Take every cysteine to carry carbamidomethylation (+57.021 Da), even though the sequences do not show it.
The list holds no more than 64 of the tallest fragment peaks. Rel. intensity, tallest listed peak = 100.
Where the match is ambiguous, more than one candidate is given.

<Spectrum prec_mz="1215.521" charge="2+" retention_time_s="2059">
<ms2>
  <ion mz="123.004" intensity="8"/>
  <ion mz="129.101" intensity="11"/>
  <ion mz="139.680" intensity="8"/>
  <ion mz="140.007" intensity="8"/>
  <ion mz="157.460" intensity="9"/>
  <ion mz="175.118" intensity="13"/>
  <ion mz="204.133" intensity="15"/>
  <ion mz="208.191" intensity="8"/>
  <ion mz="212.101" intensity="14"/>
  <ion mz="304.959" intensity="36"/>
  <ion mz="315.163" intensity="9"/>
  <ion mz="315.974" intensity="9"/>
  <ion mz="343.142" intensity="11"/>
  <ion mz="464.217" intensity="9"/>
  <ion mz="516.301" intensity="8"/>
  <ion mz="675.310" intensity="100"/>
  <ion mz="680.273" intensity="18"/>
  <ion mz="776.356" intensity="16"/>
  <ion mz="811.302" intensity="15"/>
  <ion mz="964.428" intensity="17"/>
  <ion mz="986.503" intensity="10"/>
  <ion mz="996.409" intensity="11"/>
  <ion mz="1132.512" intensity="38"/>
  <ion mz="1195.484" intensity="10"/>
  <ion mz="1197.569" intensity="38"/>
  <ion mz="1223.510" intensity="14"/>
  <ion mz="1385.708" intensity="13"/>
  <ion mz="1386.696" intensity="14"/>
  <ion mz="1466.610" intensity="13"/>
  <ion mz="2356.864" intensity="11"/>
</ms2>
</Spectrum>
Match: DANQNHMGQNLQDSTTPNMEGK (90%)
Modifications: none
Monoisotopic mass: 2429.0336 Da
Explained intensity: 53%
Bonds covered: 9 of 21
Source protein: X-linked retinitis pigmentosa GTPase regulator (Rpgr, Q9R0X5)
Measured neutral mass: 2429.027 Da
Interpreted peaks: 204.133 -> y2, 464.217 -> y4, 675.310 -> y6, 776.356 -> y7, 964.428 -> y9, 680.273 -> b6, 811.302 -> b7, 996.409 -> b9, 1223.510 -> b11, 1466.610 -> b13, 129.101 -> y1-H2O, 315.163 -> y3-H2O, 212.101 -> PN internal, 343.142 -> PNM internal

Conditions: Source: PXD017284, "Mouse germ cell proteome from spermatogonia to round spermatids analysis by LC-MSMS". Taxon: Mus musculus. Conditions of this sample: material: male germ cells; fraction: fraction 1. Proteins were digested with trypsin. Peptides were fragmented with HCD and the spectra were recorded on Q Exactive HF.